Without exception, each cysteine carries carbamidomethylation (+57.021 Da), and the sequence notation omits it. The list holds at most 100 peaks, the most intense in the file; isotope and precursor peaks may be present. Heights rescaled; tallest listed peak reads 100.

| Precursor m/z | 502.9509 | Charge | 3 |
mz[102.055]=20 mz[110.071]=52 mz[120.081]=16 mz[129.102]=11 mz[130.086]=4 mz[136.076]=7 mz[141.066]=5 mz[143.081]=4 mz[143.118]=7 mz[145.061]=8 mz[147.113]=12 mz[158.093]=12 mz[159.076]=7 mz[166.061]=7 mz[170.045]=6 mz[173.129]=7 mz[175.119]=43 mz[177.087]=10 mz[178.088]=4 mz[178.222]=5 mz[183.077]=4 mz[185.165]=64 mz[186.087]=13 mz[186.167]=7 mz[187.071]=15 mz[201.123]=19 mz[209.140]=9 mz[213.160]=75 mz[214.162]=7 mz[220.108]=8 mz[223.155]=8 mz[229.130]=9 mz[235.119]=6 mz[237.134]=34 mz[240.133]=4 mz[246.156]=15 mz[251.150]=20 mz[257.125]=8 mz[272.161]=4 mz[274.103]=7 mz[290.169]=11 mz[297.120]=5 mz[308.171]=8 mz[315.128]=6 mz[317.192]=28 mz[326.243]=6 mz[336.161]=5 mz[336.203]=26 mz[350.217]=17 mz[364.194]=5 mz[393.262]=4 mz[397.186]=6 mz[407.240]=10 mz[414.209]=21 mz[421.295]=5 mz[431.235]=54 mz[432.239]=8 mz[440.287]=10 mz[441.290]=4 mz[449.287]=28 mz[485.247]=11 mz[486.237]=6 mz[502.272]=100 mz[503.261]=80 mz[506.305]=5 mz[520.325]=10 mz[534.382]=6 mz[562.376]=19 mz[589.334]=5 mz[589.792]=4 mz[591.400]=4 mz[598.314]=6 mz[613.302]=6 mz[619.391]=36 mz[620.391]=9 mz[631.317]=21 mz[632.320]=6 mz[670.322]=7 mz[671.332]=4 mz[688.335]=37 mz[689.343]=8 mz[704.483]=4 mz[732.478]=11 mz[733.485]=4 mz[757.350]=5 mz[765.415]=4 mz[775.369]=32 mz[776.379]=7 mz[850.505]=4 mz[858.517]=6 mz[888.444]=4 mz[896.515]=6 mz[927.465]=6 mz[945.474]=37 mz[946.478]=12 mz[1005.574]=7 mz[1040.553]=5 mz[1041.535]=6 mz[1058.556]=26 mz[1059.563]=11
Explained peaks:
175.119 y1
246.156 y2
317.192 y3
431.235 y4
631.317 y6
688.335 y7
775.369 y8
888.444 y9
945.474 y10
1058.556 y11
598.314 y12++
213.160 b2
449.287 b4
562.376 b5
619.391 b6
732.478 b7
1005.574 b10
158.093 y1-NH3
229.130 y2-NH3
414.209 y4-NH3
485.247 y5-NH3
613.302 y6-H2O
670.322 y7-H2O
336.161 y7-NH3++
757.350 y8-H2O
927.465 y10-H2O
1040.553 y11-H2O
1041.535 y11-NH3
589.792 y12-NH3++
858.517 b9-H2O
185.165 a2
421.295 a4
591.400 a6
704.483 a7
143.081 internal-AA
145.061 internal-SG
159.076 internal-GE-CO
173.129 internal-LS-CO
186.087 internal-AN
187.071 internal-GE
201.123 internal-LS
209.140 internal-VH-CO
223.155 internal-HL-CO
237.134 internal-VH
251.150 internal-HL
257.125 internal-ANA
274.103 internal-SGE
297.120 internal-EAN-H2O
308.171 internal-HLG
315.128 internal-EAN
336.203 internal-VVH
350.217 internal-VHL
407.240 internal-VHLG
102.055 Imm-E
110.071 Imm-H
186.167 a2 13C
214.162 b2 13C
432.239 y4 13C
620.391 b6 13C
632.320 y6 13C
689.343 y7 13C
733.485 b7 13C
776.379 y8 13C
946.478 y10 13C
1059.563 y11 13C
First choice: IVVHLGLSGEANAAR (prob. 99%)
Modified residues: none
Backbone bonds with an ion: 13 of 14
Neutral mass: 1505.831 Da

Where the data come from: Conditions of this sample: run type: standard. Fragmentation was done with HCD. Origin: chemical peptide synthesis.